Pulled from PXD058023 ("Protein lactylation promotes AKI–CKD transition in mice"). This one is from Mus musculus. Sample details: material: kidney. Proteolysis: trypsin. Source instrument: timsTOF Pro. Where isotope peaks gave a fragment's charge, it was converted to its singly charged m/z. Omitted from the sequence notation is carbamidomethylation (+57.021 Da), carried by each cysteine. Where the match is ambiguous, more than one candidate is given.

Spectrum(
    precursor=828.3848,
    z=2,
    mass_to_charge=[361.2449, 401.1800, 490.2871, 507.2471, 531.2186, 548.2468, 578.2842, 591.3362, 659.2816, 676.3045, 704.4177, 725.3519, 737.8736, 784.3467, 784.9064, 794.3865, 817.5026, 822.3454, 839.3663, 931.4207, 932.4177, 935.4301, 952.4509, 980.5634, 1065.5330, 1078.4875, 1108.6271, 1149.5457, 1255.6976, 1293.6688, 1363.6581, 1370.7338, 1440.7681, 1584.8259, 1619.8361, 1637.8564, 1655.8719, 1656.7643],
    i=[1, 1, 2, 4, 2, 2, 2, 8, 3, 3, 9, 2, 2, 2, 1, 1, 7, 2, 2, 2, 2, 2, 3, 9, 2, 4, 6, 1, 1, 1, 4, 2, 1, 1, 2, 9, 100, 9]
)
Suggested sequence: YEK(hib)AFFTEEYSR [weak]
Observed mass: 1654.755 Da
Ion assignments:
- b3, 507.2471
- b4, 578.2842
- b5, 725.3519
- y6, 784.3467
- y7, 931.4207
- y8, 1078.4875
- y10, 1363.6581